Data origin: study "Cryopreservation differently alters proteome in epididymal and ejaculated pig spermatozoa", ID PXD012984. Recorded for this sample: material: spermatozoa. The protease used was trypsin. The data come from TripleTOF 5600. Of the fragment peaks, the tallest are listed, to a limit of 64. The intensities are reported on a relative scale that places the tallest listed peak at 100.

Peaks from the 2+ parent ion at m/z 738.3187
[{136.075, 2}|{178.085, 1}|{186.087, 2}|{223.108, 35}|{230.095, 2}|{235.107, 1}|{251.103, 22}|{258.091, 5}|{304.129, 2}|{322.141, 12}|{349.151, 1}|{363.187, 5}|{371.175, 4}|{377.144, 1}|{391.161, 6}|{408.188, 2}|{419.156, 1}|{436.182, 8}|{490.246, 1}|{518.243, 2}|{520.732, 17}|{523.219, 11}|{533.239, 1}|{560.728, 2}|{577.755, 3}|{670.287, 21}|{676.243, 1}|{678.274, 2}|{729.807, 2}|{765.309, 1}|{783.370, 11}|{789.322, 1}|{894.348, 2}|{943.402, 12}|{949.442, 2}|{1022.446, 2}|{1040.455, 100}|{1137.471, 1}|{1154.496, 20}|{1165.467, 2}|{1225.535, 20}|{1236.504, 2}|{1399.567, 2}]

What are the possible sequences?
1) SYANPC[Carbamidomethyl]IFC[Carbamidomethyl]SEK (99%)

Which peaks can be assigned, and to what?
y3	363.187
y4	523.219
y5	670.287
y6	783.370
y7	943.402
y8	1040.455
y8^2+	520.732
y9	1154.496
y9^2+	577.755
y10	1225.535
b2	251.103
b3	322.141
b4	436.182
b5	533.239
y8-18	1022.446
y9-17	1137.471
b3-18	304.129
b4-17	419.156
b6-17	676.243
b7-17	789.322
a2	223.108
a4	408.188
prec-17^2+	729.807
int. AN	186.087
int. PC[Carbamidomethyl]-28	230.095
int. YA	235.107
int. PC[Carbamidomethyl]	258.091
int. YAN	349.151
int. PC[Carbamidomethyl]I	371.175
int. PC[Carbamidomethyl]IF	518.243
int. PC[Carbamidomethyl]IFC[Carbamidomethyl]	678.274
int. PC[Carbamidomethyl]IFC[Carbamidomethyl]S	765.309
Imm-Y	136.075

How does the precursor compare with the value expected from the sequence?
Since the calculated m/z is 738.3183, the error works out to +0.5 ppm.

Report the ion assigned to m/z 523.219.
The signal at m/z 523.219 is annotated y4: the last 4 residues (CSEK), charge 1+.